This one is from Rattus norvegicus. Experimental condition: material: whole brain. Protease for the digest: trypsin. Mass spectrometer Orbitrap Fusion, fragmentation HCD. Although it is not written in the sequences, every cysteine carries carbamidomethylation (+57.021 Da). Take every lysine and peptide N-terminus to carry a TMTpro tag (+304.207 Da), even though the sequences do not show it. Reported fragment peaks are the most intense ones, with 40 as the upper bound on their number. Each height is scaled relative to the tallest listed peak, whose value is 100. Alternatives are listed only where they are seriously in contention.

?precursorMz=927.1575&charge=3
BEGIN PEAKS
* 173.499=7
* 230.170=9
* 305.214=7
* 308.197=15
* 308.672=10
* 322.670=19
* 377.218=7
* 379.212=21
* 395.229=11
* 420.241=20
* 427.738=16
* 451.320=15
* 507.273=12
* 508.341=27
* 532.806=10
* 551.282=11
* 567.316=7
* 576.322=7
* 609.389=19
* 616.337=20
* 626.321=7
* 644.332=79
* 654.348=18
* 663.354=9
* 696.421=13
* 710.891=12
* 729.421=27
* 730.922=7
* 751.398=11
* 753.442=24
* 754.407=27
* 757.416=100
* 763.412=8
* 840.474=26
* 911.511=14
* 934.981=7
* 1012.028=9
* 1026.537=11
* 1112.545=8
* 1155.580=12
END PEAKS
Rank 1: DSHLPPLSSSLSVEDASGSTGK (high, 99%)
Mass error: -0.9 ppm | Bond coverage: 18 of 21 | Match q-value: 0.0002 | Protein match: Regulator of G-protein signaling 14 (Rgs14, O08773) | Residues: 470-491 | Taxon: Rattus norvegicus | Order taken from the database: P6-L7, L11-S12
Annotated peaks: intact tag (305.21); internal LPP (308.20); b(3)^2+ (322.67); b(4)^2+ (379.21); internal PPLS (395.23); b(1) (420.24); b(5)^2+ (427.74); y(1) (451.32); b(2) (507.27); y(2) (508.34); b(7)^2+ (532.81); b(8)-H2O^2+ (567.32); b(8)^2+ (576.32); y(3) (609.39); a(3) (616.34); b(3)-H2O (626.32); b(3) (644.33); b(10)-H2O^2+ (654.35); b(10)^2+ (663.35); y(4) (696.42); b(11)-H2O^2+ (710.89); a(4) (729.42); y(5) (753.44); b(12)-H2O^2+ (754.41); b(4) (757.42); b(12)^2+ (763.41); y(6) (840.47); y(7) (911.51); b(15)^2+ (934.98); y(18)^2+ (1012.03); y(8) (1026.54); y(9) (1155.58)